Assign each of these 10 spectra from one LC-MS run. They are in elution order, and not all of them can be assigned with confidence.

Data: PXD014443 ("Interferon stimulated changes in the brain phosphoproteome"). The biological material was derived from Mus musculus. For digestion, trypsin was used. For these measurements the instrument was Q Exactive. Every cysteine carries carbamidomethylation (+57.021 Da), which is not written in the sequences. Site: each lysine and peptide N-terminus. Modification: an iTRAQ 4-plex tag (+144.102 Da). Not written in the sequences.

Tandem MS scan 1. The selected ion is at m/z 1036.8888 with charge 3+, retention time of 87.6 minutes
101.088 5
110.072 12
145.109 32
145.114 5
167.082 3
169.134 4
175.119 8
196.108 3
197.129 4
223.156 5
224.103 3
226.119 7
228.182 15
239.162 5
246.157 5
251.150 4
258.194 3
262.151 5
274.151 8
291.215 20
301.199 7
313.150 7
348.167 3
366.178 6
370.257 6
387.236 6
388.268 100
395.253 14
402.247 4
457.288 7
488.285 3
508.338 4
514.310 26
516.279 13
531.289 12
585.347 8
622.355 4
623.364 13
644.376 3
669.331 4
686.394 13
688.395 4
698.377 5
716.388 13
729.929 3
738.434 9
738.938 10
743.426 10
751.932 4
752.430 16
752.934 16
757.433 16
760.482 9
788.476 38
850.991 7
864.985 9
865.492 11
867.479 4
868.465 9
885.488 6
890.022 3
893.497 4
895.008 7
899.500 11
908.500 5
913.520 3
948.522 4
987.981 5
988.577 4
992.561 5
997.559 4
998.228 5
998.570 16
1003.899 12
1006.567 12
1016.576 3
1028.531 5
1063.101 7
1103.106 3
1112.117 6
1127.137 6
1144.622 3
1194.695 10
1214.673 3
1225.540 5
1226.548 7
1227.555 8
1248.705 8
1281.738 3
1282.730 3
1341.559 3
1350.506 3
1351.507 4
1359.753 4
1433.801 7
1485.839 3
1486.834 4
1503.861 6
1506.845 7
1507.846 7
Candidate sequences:
1. ELEKPMQSKPQSPVIQATAGS[Phospho]PK isolated at M+1 [0.99]
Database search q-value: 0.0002
Source protein: Brefeldin A-inhibited guanine nucleotide-exchange protein 2 (Arfgef2, A2A5R2)
Neutral mass: 3107.645 Da (M+1 peak)
Ion assignments: y2 (388.27), b4 (788.48), intact tag (145.11), y4-H3PO4 (514.31), y1 (291.22), b9²⁺+i (752.93), b9²⁺ (752.43), y7-H3PO4 (757.43), b6-H2O (998.57), y6-H3PO4 (686.39), b3 (516.28), int PMQSK (716.39), int PQSPVI+i (623.36), b14²⁺ (1006.57), precursor-H3PO4³⁺ (1003.90), b11²⁺+i (865.49), b12-H2O²⁺ (899.50), b9-H2O²⁺ (743.43), y11-H3PO4 (1194.70), a4 (760.48), b11²⁺ (864.99), y5-H3PO4 (585.35), b1 (274.15), b19²⁺ (1248.71), y14-H3PO4+i (1507.85), b15²⁺ (1063.10), int PQ (226.12), int PQS (313.15), y14-H3PO4 (1506.85), y3-H3PO4 (457.29), b16²⁺ (1127.14), y2-H2O (370.26), y8-H3PO4 (885.49), b2 (387.24), b9 (1503.86), a1 (246.16), b12²⁺ (908.50), int PV (197.13), a6 (988.58), int EK (402.25), b13-NH3²⁺ (948.52), b14-H2O²⁺ (997.56), int PV-CO (169.13), int PQSPVI (622.36), b9-NH3 (1486.83), b9-H2O (1485.84), b7 (1144.62), y15-H3PO4²⁺ (890.02), y12-H3PO4 (1281.74), a3 (488.29), b6 (1016.58)

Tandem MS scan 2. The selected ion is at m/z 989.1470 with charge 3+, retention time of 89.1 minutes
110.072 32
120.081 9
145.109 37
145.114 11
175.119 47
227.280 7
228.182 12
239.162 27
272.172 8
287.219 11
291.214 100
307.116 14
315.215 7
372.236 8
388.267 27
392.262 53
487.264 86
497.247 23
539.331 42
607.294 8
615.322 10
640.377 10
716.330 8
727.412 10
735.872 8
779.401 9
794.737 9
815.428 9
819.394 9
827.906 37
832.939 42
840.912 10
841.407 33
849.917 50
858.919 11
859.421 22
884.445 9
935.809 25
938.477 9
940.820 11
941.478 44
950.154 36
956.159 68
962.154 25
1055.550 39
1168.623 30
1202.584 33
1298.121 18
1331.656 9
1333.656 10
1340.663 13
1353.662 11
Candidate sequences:
1. GLGDQSSSRTS[Phospho]PGRADLPGSSSTFTK isolated at M+1 [0.45]
2. GLGDQS[Phospho]SSRTSPGRADLPGSSSTFTK isolated at M+1 [0.30]
3. GLGDQSS[Phospho]SRTSPGRADLPGSSSTFTK isolated at M+1 [0.10]
4. GLGDQSSS[Phospho]RTSPGRADLPGSSSTFTK isolated at M+1 [0.10]
These differ only in where the modification sits.
Source protein: Sorbin and SH3 domain-containing protein 2 (Sorbs2, Q3UTJ2)
Neutral mass: 2964.419 Da (M+1 peak)
Ion assignments (first sequence): y1 (291.21), b4 (487.26), precursor-H3PO4³⁺ (956.16), y2 (392.26), b16-H3PO4²⁺ (849.92), y8-NH3 (941.48), y3 (539.33), y15²⁺ (832.94), y9 (1055.55), intact tag (145.11), b11-H3PO4 (1202.58), int PGRAD (497.25), a2 (287.22), y4 (640.38), y5 (727.41), b5 (615.32), immonium F (120.08), y7-NH3 (884.45), b3 (372.24), b2 (315.22)

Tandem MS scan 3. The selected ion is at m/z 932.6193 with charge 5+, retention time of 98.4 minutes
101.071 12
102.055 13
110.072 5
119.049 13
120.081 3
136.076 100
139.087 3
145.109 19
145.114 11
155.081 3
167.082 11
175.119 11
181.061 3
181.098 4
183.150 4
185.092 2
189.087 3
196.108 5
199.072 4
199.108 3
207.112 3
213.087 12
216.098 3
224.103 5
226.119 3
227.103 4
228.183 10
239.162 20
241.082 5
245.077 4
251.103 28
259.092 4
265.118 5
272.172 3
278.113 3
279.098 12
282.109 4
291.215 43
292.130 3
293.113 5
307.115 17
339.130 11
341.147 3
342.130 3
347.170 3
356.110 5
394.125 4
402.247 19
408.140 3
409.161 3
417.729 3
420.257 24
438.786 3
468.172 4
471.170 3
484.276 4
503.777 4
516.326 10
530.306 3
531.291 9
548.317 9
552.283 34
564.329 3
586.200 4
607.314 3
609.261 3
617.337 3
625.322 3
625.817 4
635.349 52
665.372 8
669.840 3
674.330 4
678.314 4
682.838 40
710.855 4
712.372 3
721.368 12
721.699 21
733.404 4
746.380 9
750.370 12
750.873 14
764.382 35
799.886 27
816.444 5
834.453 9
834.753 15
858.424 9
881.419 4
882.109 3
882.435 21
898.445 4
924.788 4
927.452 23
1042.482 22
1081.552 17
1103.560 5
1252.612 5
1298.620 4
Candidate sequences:
1. DSGGKTPGDFNYAYQKPENAAGS[Phospho]PDEEDYDYESQEK isolated at M+1 [0.80]
2. DSGGKTPGDFNYAYQKPEN[Deamidated]AAGS[Phospho]PDEEDYDYESQEK [0.10]
3. DSGGKTPGDFNYAYQKPENAAGSPDEEDY[Phospho]DYESQEK isolated at M+1 [0.05]
Source protein: Microtubule-associated protein 1B (Map1b, P14873)
Neutral mass: 4658.060 Da (M+1 peak)
Ion assignments (first sequence): immonium Y (136.08), y4 (635.35), y1 (291.22), b11²⁺ (682.84), y5 (764.38), b9²⁺ (552.28), int DY-CO (251.10), b13²⁺ (799.89), y2 (420.26), y6 (927.45), y7 (1042.48), b16³⁺+i (721.70), intact tag (145.11), y2-H2O (402.25), b16²⁺ (1081.55), b19³⁺ (834.75), immonium E (102.06), int PD (213.09), b16³⁺ (721.37), immonium Q (101.07), int DY (279.10), y5-H2O (746.38), y3 (548.32), b6 (834.45), b20³⁺ (858.42), y3-NH3 (531.29), int EE-H2O (241.08), int YE (293.11), b9 (1103.56), b6-H2O (816.44), int YE-CO (265.12), int EE (259.09), b5 (733.40), int DE (245.08), int PDEED (586.20), b11-NH3²⁺ (674.33), b14²⁺ (881.42), int PE (227.10), b10²⁺ (625.82), int DYD (394.13), int TP-H2O (181.10), int EDY (408.14), b21³⁺ (882.11), int TP (199.11), int PDE (342.13), int YQK (564.33), y4-H2O (617.34), int YQ (292.13), int PG (155.08), int SQ (216.10), int NY (278.11), y3-H2O (530.31), b2 (347.17), immonium F (120.08), int PEN (341.15), int PDEE (471.17), b6²⁺ (417.73), int PD-CO (185.09)

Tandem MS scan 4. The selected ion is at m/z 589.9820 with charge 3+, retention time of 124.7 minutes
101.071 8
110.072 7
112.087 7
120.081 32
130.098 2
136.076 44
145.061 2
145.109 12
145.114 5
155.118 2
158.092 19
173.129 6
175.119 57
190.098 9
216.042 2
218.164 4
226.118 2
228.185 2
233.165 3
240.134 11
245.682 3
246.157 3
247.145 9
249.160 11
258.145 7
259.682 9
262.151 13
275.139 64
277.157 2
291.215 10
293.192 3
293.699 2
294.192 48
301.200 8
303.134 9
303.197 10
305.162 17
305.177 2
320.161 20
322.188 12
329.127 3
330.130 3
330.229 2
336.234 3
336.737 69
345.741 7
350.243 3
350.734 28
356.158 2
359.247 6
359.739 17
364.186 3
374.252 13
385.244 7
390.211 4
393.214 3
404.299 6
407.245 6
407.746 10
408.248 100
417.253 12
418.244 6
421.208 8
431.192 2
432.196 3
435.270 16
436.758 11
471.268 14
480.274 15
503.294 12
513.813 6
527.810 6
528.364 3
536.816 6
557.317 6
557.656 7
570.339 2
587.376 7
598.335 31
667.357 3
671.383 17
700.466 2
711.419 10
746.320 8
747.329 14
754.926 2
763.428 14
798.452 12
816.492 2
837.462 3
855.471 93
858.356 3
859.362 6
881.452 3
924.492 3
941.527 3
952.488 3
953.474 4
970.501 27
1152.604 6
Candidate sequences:
1. TKS[Phospho]IN[Deamidated]GSLYIFR [0.90]
Source protein: Phosphatidylinositol 3,4,5-trisphosphate-dependent Rac exchanger 1 protein (Prex1, Q69ZK0)
Neutral mass: 1766.924 Da
Ion assignments: b5-H3PO4²⁺ (408.25), y7 (855.47), y1 (175.12), b3-H3PO4²⁺ (294.19), immonium Y (136.08), immonium F (120.08), y4 (598.34), b4-H3PO4²⁺ (350.73), y1-NH3 (158.09), y2-NH3 (305.16), y3 (435.27), b7-H3PO4²⁺ (480.27), y2 (322.19), intact tag (145.11), int LY-CO (249.16), int GSL-H2O (240.13), b6-H3PO4²⁺ (436.76), y5 (711.42), b2²⁺ (259.68), int GSLY (421.21), immonium R-NH3 (112.09), int GSL (258.15), precursor-H3PO4³⁺+i (557.66), b3-H3PO4 (587.38), b8-H3PO4²⁺ (536.82), y3-NH3 (418.24), precursor-H3PO4³⁺ (557.32), a1 (218.16), int SLY (364.19), b1 (246.16), y7-H2O (837.46), b4-H3PO4 (700.47), int LY (277.16), int GS (145.06)

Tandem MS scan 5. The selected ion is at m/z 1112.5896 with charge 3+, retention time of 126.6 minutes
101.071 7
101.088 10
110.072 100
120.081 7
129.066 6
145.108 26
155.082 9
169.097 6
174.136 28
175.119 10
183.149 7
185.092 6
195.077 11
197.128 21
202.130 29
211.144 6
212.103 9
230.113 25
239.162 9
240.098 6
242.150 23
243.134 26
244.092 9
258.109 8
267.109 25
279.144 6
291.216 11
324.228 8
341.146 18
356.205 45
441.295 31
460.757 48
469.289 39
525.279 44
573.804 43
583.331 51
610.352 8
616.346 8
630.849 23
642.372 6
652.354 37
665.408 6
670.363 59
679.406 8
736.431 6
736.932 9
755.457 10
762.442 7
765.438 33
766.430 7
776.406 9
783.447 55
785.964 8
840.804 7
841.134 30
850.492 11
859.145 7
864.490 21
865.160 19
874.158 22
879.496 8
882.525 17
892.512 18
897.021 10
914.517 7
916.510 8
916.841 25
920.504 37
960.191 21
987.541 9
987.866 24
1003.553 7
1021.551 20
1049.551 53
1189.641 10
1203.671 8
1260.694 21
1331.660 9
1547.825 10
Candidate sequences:
1. GPGLNSIHEPLLFKSGS[Phospho]KENVQETQI isolated at M+1 [0.45]
2. GPGLNSIHEPLLFKS[Phospho]GSKENVQETQI isolated at M+1 [0.40]
3. other [0.15]
These differ only in where the modification sits.
Source protein: Leucine-rich repeat-containing protein 4B (Lrrc4b, P0C192)
Neutral mass: 3334.747 Da (M+1 peak)
Ion assignments (first sequence): immonium H (110.07), b6 (670.36), b7 (783.45), b9 (1049.55), b5 (583.33), b8²⁺ (460.76), b3 (356.21), b9²⁺ (525.28), b10²⁺ (573.80), b4 (469.29), b6-H2O (652.35), b8 (920.50), b7-H2O (765.44), a4 (441.30), b1 (202.13), a1 (174.14), intact tag (145.11), y2-NH3 (243.13), int HE (267.11), int TQ (230.11), y2-H2O (242.15), b20-H3PO4²⁺ (1260.69), a9 (1021.55), a8 (892.51), a7 (755.46), int EN (244.09), int TQ-H2O (212.10), int PG (155.08), b19-H3PO4²⁺ (1203.67), int PLL (324.23), int QE (258.11), int PL-CO (183.15), immonium Q (101.07), immonium F (120.08), a6 (642.37), int QE-H2O (240.10), int PL (211.14)

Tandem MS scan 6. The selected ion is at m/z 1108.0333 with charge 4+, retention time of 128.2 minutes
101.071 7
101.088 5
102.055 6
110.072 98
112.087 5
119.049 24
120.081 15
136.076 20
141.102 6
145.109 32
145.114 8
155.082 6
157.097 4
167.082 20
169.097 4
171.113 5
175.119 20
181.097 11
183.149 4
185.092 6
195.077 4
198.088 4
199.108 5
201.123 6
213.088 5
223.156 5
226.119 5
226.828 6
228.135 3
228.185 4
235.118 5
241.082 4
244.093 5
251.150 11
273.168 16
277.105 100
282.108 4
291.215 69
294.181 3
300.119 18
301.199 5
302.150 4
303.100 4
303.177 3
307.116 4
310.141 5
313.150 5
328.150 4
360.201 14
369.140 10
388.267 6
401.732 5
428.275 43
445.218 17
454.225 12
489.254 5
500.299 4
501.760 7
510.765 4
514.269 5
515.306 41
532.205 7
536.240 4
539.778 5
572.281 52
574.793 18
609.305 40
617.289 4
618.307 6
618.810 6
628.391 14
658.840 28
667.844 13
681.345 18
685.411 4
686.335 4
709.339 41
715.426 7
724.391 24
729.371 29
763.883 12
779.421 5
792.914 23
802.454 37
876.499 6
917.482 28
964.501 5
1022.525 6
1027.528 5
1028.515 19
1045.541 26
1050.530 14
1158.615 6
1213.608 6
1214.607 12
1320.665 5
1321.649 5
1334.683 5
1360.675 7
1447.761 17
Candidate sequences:
1. QSPDHPTLGASVLHITENGPTEVDYS[Phospho]PSDIQDSSLSHK isolated at M+2 [0.90]
2. QSPDHPTLGASVLHITENGPTEVDY[Phospho]SPSDIQDSSLSHK isolated at M+2 [0.05]
These differ only in where the modification sits.
Source protein: Microtubule-associated protein 1B (Map1b, P14873)
Neutral mass: 4428.104 Da (M+2 peak)
Ion assignments (first sequence): immonium H (110.07), y1 (291.22), b4 (572.28), y2 (428.28), b5 (709.34), y3 (515.31), b11-H2O²⁺ (609.31), y6 (802.45), intact tag (145.11), y12²⁺ (729.37), y7 (917.48), b12-H2O²⁺ (658.84), y8 (1045.54), b13²⁺ (724.39), b14²⁺ (792.91), int SP-H2O (167.08), immonium Y (136.08), y8-NH3 (1028.52), a5 (681.35), int SPD (300.12), b10²⁺ (574.79), b13 (1447.76), b7-H2O²⁺ (445.22), b1 (273.17), y4 (628.39), b2 (360.20), b12²⁺ (667.84), b7²⁺ (454.23), y13-H3PO4²⁺ (763.88), int PT-H2O (181.10), int LH (251.15), immonium Q (101.07), y5 (715.43), y11 (1360.68), b8-H2O²⁺ (501.76), b11²⁺+i (618.81), y9 (1158.62), int GP (155.08), int SL (201.12), int SP (185.09), b11²⁺ (618.31), immonium E (102.06), b22²⁺ (1213.61), b12 (1334.68), int PT (199.11), int EN (244.09), int LH-CO (223.16), b17²⁺ (964.50), int PTE-H2O (310.14), y8-H2O (1027.53), int PD (213.09), y8-H2O²⁺ (514.27), int HP (235.12), int LG (171.11), y6²⁺ (401.73), b24²⁺ (1320.67), b8²⁺ (510.77), int PTE (328.15), int SP-CO (157.10), int SPD-H2O (282.11)

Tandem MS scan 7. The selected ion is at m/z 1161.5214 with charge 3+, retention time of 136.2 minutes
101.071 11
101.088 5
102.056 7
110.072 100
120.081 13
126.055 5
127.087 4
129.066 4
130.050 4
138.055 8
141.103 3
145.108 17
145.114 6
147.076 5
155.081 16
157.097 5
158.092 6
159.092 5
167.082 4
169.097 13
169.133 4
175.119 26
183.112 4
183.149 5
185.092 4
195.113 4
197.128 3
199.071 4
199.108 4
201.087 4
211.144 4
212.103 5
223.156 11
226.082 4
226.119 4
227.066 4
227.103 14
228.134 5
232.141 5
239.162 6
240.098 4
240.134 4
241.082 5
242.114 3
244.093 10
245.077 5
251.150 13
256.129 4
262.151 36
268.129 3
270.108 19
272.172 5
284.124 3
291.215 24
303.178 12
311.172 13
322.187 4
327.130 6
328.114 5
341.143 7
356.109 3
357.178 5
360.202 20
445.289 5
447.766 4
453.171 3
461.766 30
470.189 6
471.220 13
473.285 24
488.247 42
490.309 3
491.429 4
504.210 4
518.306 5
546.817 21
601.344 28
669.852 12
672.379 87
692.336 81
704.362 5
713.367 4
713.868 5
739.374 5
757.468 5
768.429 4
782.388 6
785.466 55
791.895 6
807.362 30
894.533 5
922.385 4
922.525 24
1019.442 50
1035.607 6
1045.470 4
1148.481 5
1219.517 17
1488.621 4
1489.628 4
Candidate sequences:
1. SQLQALHIGMDS[Phospho]SSIGSGPGDAEPDDGFPESR isolated at M+1 [0.35]
2. SQLQALHIGMDSSSIGS[Phospho]GPGDAEPDDGFPESR isolated at M+1 [0.30]
3. SQLQALHIGMDSSS[Phospho]IGSGPGDAEPDDGFPESR isolated at M+1 [0.15]
4. SQLQALHIGMDSS[Phospho]SIGSGPGDAEPDDGFPESR isolated at M+1 [0.15]
These differ only in where the modification sits.
Source protein: Rho-associated protein kinase 2 (Rock2, P70336)
Neutral mass: 3481.542 Da (M+1 peak)
Ion assignments (first sequence): immonium H (110.07), b5 (672.38), y6 (692.34), b6 (785.47), y9 (1019.44), y4 (488.25), y2 (262.15), b7²⁺ (461.77), y7 (807.36), b4 (601.34), y1 (175.12), b3 (473.29), b7 (922.53), b9²⁺ (546.82), b2 (360.20), int PGD (270.11), y11 (1219.52), intact tag (145.11), int GP (155.08), int EP (227.10), int LH (251.15), y4-NH3 (471.22), immonium F (120.08), b11²⁺ (669.85), int LH-CO (223.16), immonium Q (101.07), int GDA (244.09), int PGDA (341.14), immonium E (102.06), y1-NH3 (158.09), b8 (1035.61), int PGDAE (470.19), int GPGD (327.13), b12-H3PO4²⁺ (704.36), a3 (445.29), a6 (757.47), int PDD (328.11), y10 (1148.48), b8²⁺ (518.31), a7 (894.53), b1 (232.14), int GPG (212.10), int AE (201.09), y14+i (1489.63), int GP-CO (127.09), int EP-CO (199.11), b6-NH3 (768.43), y14 (1488.62), y8 (922.39), int ALH (322.19), int SGP (242.11)

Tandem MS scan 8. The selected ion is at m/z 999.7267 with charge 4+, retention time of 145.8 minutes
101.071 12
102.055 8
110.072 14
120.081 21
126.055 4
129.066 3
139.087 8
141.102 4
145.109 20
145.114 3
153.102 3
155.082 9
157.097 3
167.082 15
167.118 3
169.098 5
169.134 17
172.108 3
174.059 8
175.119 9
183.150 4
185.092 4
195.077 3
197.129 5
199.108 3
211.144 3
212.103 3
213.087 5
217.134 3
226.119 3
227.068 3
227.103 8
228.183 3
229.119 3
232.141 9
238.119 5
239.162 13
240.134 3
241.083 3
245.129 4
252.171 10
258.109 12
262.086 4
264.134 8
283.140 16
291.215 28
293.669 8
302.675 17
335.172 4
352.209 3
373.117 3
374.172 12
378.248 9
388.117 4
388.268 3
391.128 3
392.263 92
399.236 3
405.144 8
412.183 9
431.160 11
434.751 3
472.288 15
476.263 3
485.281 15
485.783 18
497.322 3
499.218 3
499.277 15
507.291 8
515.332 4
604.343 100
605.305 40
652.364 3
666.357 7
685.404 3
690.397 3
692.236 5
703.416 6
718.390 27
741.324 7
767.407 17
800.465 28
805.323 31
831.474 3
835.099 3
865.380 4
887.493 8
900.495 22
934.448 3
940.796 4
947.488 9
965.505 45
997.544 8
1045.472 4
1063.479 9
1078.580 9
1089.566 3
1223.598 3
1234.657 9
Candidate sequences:
1. SPFEIIS[Phospho]PPAS[Phospho]PPEM[Oxidation]TGQRVPSAPGQESPVPDTK isolated at M+1 [0.60]
2. SPFEIIS[Phospho]PPASPPEM[Oxidation]TGQRVPS[Phospho]APGQESPVPDTK isolated at M+1 [0.10]
3. SPFEIIS[Phospho]PPASPPEM[Oxidation]T[Phospho]GQRVPSAPGQESPVPDTK isolated at M+1 [0.05]
4. SPFEIIS[Phospho]PPASPPEM[Oxidation]TGQRVPSAPGQES[Phospho]PVPDTK isolated at M+1 [0.05]
5. other [0.20]
These differ only in where the modification sits.
Source protein: Microtubule-associated protein 1A (Map1a, Q9QYR6)
Neutral mass: 3994.878 Da (M+1 peak)
Ion assignments (first sequence): y4 (604.34), y2 (392.26), b4 (605.31), y6 (800.47), y1 (291.22), b5 (718.39), b7-H3PO4 (900.50), immonium F (120.08), intact tag (145.11), int VP-CO (169.13), y4²⁺ (302.68), int PGQ (283.14), int PS-H2O (167.08), int PFE (374.17), int QE (258.11), immonium Q (101.07), int PGQE (412.18), int PG (155.08), b1 (232.14), y3 (507.29), immonium E (102.06), int PE (227.10), y7 (887.49), y4-H2O²⁺ (293.67), y5 (703.42), int PA (169.10), int PD (213.09), int VP (197.13), int PA-CO (141.10), int PS (185.09), int PF (245.13), b3 (476.26), int APG (226.12), a5 (690.40), y5-H2O (685.40), int PS-CO (157.10), int PE-CO (199.11), b6 (831.47), y5²⁺ (352.21), int PF-CO (217.13), int PGQES (499.22)

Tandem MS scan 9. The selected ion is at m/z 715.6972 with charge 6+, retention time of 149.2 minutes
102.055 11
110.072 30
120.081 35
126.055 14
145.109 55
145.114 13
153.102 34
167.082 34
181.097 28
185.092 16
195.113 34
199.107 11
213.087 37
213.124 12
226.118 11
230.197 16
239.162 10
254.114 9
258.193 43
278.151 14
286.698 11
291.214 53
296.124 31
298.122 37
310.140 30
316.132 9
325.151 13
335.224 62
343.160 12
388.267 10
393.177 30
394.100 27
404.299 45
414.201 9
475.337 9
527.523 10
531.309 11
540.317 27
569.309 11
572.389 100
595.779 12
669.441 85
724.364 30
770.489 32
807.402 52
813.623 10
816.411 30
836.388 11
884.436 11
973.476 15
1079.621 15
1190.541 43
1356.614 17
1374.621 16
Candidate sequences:
1. IPQEPRPSPEGDPS[Phospho]PPPPPTPMSALVPDTPPDTPPALK isolated at M+1 [0.30]
2. IPQEPRPSPEGDPSPPPPPTPMSALVPDT[Phospho]PPDTPPALK isolated at M+1 [0.25]
3. IPQEPRPSPEGDPSPPPPPT[Phospho]PMSALVPDTPPDTPPALK isolated at M+1 [0.20]
4. IPQEPRPSPEGDPSPPPPPTPMS[Phospho]ALVPDTPPDTPPALK isolated at M+1 [0.10]
5. other [0.15]
These differ only in where the modification sits.
Source protein: MAP7 domain-containing protein 1 (Map7d1, A2AJI0)
Neutral mass: 4288.140 Da (M+1 peak)
Ion assignments (first sequence): y4 (572.39), y5 (669.44), y5²⁺ (335.22), intact tag (145.11), y1 (291.21), b14-H3PO4²⁺ (807.40), y2 (404.30), b1 (258.19), int PMS-H2O (298.12), int DP (213.09), int PS-H2O (167.08), int PP (195.11), y6 (770.49), b12²⁺ (724.36), int PPD (310.14), int PT-H2O (181.10), y9²⁺ (540.32), a1 (230.20), int PS (185.09), y9 (1079.62), y9-H2O²⁺ (531.31), int PQ (226.12), y4²⁺ (286.70), int PT (199.11), immonium E (102.06), y3 (475.34), int PMS (316.13)

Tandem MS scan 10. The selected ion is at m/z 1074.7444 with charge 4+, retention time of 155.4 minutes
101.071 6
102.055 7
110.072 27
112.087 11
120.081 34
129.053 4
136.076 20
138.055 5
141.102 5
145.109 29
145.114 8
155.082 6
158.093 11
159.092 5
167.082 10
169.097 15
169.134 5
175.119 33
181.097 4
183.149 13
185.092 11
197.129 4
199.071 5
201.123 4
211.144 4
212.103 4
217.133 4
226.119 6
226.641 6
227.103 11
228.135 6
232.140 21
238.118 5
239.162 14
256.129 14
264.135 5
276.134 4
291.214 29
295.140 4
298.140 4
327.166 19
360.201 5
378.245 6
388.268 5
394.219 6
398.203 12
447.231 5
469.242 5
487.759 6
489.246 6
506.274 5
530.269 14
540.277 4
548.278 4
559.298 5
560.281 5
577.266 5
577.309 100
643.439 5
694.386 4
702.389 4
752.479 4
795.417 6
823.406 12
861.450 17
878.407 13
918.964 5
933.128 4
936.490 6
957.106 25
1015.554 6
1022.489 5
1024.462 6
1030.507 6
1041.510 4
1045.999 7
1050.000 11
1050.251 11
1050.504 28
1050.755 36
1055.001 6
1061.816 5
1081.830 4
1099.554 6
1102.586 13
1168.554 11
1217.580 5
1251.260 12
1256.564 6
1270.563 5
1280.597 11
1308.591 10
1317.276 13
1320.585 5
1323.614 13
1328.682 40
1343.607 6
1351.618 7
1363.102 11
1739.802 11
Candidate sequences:
1. SQSTFQLYSEAEREASWSEDRPGT[Phospho]PESPLLDAPFSR isolated at M+1 [0.85]
2. other [0.15]
Source protein: Protein Shroom3 (Shroom3, Q9QXN0)
Neutral mass: 4294.948 Da (M+1 peak)
Ion assignments: y5 (577.31), y12 (1328.68), precursor-H3PO4⁴⁺+3i (1050.76), immonium F (120.08), y1 (175.12), intact tag (145.11), precursor-H3PO4⁴⁺+2i (1050.50), b1 (232.14), immonium Y (136.08), y16-H3PO4²⁺ (861.45), b4-H2O (530.27), y10 (1102.59), b6 (823.41), precursor-H3PO4⁴⁺+i (1050.25), precursor-H3PO4⁴⁺ (1050.00), y1-NH3 (158.09), immonium R-NH3 (112.09), immonium E (102.06), immonium Q (101.07), y9 (1015.55), y4-NH3 (489.25), b7 (936.49), b8 (1099.55), y17-H3PO4²⁺ (918.96), y5-H2O (559.30), y4 (506.27), b3 (447.23), y5-NH3 (560.28), b2 (360.20), immonium W (159.09), b4 (548.28)